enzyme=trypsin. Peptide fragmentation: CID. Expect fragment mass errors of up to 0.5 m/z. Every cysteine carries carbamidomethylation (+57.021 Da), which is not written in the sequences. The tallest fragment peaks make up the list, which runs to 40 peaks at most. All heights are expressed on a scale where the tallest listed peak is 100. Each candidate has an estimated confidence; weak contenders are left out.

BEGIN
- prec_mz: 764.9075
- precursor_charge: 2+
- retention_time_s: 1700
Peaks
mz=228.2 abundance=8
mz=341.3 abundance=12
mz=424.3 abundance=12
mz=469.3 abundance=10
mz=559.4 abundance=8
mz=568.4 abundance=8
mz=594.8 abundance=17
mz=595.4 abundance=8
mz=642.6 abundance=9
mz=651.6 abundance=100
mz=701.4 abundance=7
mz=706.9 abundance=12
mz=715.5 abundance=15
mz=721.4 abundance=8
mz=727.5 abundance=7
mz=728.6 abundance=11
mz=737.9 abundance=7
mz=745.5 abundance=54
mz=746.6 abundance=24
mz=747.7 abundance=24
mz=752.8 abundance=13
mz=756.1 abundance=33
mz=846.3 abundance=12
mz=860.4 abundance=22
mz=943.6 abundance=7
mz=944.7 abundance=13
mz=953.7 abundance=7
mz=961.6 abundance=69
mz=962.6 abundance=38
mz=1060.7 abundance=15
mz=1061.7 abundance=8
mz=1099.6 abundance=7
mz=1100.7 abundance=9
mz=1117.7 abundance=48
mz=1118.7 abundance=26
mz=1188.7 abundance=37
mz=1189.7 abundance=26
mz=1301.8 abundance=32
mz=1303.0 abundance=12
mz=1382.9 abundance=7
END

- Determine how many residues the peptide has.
  Length: 14 residues.

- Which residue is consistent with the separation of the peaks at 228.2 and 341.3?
  Between the peaks lies a gap of 113.1, matching leucine or isoleucine (L/I), for which the residue mass is 113.1.

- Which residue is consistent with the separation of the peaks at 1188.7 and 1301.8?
  The spacing of 113.1 matches leucine or isoleucine (L/I), whose residue mass is 113.1.

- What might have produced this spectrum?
  VQLAGVTDQNEARK, firm

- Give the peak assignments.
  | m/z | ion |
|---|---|
| 745.5 | y6 |
| 860.4 | y7 |
| 961.6 | y8 |
| 1060.7 | y9 |
| 1117.7 | y10 |
| 559.4 | y10^2 |
| 1188.7 | y11 |
| 594.8 | y11^2 |
| 1301.8 | y12 |
| 651.6 | y12^2 |
| 715.5 | y13^2 |
| 228.2 | b2 |
| 341.3 | b3 |
| 469.3 | b5 |
| 568.4 | b6 |
| 1382.9 | b13 |
| 727.5 | y6-18 |
| 943.6 | y8-18 |
| 1099.6 | y10-18 |
| 1100.7 | y10-17 |
| 642.6 | y12-18^2 |
| 756.1 | precursor-18^2 |
| 746.6 | y6+i |
| 962.6 | y8+i |
| 1061.7 | y9+i |
| 1118.7 | y10+i |
| 1189.7 | y11+i |
| 1303.0 | y12+i |